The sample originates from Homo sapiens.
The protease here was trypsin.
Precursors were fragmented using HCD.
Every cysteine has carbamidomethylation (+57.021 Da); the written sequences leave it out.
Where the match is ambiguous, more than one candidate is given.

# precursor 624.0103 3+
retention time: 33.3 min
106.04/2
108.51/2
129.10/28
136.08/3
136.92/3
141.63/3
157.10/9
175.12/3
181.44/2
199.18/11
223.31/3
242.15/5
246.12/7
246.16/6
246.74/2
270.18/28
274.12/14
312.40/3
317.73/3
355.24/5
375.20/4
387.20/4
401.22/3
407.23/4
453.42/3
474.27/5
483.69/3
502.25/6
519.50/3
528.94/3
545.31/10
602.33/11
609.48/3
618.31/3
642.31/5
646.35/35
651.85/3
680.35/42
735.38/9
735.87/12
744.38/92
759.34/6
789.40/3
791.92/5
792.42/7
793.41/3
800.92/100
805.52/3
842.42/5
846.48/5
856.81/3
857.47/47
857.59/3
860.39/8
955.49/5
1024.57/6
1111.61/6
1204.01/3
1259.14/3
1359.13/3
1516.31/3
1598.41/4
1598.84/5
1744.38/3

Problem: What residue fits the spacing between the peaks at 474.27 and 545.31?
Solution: gap=71.04; residue=alanine (A); residue mass=71.04

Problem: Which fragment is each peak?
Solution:
mz,ion
175.12,y1 +R
246.16,y2 +A
375.20,y3 +E
474.27,y4 +V
545.31,y5 +A
646.35,y6 +T
846.48,y8 +SI
651.85,y13^2
680.35,y14^2 +G
744.38,y15^2 +Q
800.92,y16^2 +I
857.47,y17^2 +I
157.10,b2 +GV
270.18,b3 +I
1024.57,b11
1111.61,b12 +S
735.38,y15-H2O^2
735.87,y15-NH3^2
791.92,y16-H2O^2
792.42,y16-NH3^2
129.10,a2
242.15,internal-IQ
355.24,internal-IIQ

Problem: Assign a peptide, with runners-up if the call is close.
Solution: GVIIQGARGGDSITAVEAR
Estimated confidence: very high
Other contenders: none close

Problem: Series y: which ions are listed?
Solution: y1, y2, y3, y4, y5, y6, y8, y13, y14, y15, y16 and y17.

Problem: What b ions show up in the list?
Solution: b2, b3, b11 and b12.

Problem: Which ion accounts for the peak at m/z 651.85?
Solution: That's y13^2 at m/z 651.85, in other words the last 13 residues (ARGGDSITAVEAR), charge 2+.

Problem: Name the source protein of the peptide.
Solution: Neuropilin-2 (NRP2, O60462), residues 500 to 518.